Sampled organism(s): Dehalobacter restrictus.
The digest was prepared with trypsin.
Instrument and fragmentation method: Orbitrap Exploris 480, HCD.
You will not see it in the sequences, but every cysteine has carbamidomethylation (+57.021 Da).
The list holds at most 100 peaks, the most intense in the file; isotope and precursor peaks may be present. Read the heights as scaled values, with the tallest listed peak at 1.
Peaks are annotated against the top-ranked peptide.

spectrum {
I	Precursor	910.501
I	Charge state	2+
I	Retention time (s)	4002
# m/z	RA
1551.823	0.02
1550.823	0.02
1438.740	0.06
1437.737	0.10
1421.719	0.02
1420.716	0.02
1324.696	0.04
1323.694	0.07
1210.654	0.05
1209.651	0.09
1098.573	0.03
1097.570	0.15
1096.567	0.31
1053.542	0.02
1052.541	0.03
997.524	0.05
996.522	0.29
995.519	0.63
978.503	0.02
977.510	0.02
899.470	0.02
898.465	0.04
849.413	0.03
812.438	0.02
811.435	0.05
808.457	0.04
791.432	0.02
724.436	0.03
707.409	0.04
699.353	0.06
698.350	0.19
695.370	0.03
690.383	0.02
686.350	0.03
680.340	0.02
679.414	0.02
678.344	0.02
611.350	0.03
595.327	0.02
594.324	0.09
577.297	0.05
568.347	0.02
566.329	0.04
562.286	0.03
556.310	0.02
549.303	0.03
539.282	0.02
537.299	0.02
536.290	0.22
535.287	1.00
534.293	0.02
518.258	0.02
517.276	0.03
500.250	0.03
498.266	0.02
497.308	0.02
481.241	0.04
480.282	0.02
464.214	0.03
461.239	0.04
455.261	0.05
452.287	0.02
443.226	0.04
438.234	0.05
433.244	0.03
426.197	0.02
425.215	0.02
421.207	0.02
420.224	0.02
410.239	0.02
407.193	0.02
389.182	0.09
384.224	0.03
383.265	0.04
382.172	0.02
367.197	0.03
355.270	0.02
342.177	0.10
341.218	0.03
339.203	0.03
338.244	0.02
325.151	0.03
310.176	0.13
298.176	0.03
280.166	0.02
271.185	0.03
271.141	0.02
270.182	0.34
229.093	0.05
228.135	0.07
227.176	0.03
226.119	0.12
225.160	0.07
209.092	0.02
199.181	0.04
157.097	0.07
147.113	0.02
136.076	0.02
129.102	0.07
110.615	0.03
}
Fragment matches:
m/z 129.102: a2
m/z 136.076: imm. Y
m/z 147.113: y1
m/z 157.097: b2
m/z 199.181: IL-CO internal
m/z 226.119: PQ internal
m/z 227.176: IL internal
m/z 228.135: LN internal
m/z 229.093: NN internal
m/z 270.182: b3
m/z 271.185: b3 isotope
m/z 280.166: PSL-H2O internal
m/z 298.176: PSL internal
m/z 310.176: y2
m/z 341.218: ILN internal
m/z 342.177: LNN internal
m/z 355.270: a4
m/z 383.265: b4
m/z 389.182: YPQ internal
m/z 420.224: y3-H2O
m/z 421.207: y3-NH3
m/z 438.234: y3
m/z 443.226: NNLT internal
m/z 455.261: ILNN internal
m/z 461.239: PSLY internal
m/z 480.282: b5-NH3
m/z 497.308: b5
m/z 498.266: y8++
m/z 517.276: y4-H2O
m/z 518.258: y4-NH3
m/z 535.287: y4
m/z 536.290: y4 isotope
m/z 594.324: b6-NH3
m/z 595.327: b6-NH3 isotope
m/z 611.350: b6
m/z 686.350: PSLYPQ internal
m/z 698.350: y5
m/z 699.353: y5 isotope
m/z 707.409: b7-NH3
m/z 724.436: b7
m/z 808.457: b8-NH3
m/z 811.435: y6
m/z 812.438: y6 isotope
m/z 898.465: y7
m/z 899.470: y7 isotope
m/z 977.510: y8-H2O
m/z 995.519: y8
m/z 996.522: y8 isotope
m/z 997.524: y8 2nd isotope
m/z 1096.567: y9
m/z 1097.570: y9 isotope
m/z 1098.573: y9 2nd isotope
m/z 1209.651: y10
m/z 1210.654: y10 isotope
m/z 1323.694: y11
m/z 1324.696: y11 isotope
m/z 1420.716: y12-NH3
m/z 1421.719: y12-NH3 isotope
m/z 1437.737: y12
m/z 1438.740: y12 isotope
m/z 1550.823: y13
m/z 1551.823: y13 isotope
Leading candidate: GVILNNLTPSLYPQYK
Chance of being right: 99%
PTMs: none
Chemical formula: C85H134N20O24
Explained intensity: 85%
Cleavages seen: 14 of 15
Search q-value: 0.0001
Source protein: Cobyrinate a,c-diamide synthase (cbiA, A0A857DJ70)
Residues: 150-165
Organism: Dehalobacter restrictus
Stretches of unproven order: G1-V2